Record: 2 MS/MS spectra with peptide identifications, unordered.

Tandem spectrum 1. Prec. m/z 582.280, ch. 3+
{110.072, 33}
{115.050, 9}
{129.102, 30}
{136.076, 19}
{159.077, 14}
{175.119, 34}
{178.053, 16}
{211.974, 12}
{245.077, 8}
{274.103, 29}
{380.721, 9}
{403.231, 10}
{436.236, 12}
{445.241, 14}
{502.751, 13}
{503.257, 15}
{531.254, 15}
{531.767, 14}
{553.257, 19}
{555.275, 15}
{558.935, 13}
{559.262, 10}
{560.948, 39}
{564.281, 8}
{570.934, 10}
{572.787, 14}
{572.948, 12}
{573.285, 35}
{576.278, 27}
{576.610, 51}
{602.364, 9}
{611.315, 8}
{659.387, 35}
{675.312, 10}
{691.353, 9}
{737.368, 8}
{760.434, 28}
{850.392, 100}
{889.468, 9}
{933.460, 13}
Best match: RM[Oxidation]EELHNQEMQKR (prob. 0.90)
Bond coverage: 4 of 12 | Protein match: Splicing factor, proline- and glutamine-rich (SFPQ, P23246) | Position in protein: 548-560 | Neutral mass: 1743.818 Da
Marked peaks: 110.072 (immonium H), 175.119 (y1), 560.948 (prec-CH4SO 3+), 576.278 (prec-H2O 3+), 576.610 (prec-NH3 3+), 611.315 (b5-CH4SO), 675.312 (b5), 691.353 (y5), 933.460 (y7)

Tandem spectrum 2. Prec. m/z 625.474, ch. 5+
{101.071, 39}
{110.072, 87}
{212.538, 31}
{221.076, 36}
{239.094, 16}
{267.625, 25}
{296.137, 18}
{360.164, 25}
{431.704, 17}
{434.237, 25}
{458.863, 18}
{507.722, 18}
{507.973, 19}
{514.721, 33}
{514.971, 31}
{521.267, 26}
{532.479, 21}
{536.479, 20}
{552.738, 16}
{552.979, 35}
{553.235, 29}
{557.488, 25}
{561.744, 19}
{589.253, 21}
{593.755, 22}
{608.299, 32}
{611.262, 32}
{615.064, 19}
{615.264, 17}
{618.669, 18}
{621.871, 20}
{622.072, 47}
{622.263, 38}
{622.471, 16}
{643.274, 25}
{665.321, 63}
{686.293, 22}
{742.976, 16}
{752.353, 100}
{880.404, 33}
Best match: HGTTHGQTGDTSGHSQSGHGQSTQSGSSTTGR (prob. 0.90)
Bond coverage: 11 of 31 | Protein match: Filaggrin-2 (FLG2, Q5D862) | Position in protein: 1844-1875 | Neutral mass: 3122.334 Da
Marked peaks: 101.071 (immonium Q), 110.072 (immonium H), 267.625 (b5 2+), 296.137 (b3), 360.164 (b7 2+), 431.704 (y9-H2O 2+), 434.237 (y4), 458.863 (b14 3+), 521.267 (y5), 608.299 (y6), 621.871 (prec-H2O 5+), 622.072 (prec-NH3 5+), 643.274 (b20 3+), 665.321 (y7), 752.353 (y8), 880.404 (y9)

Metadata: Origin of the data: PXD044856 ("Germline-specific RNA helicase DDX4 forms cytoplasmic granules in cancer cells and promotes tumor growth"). Biological source: Homo sapiens. The study examines the germline-specific RNA helicase DDX4, which forms cytoplasmic ribonucleoprotein granules in tumors, and identifies its interacting proteins. DDX4 was immunoprecipitated in duplicate and compared with a control IgG immunoprecipitation, followed by LC-MS/MS. Proteins were subjected to digestion with trypsin. Peptides were fragmented with HCD and the spectra were recorded on LTQ Orbitrap Elite.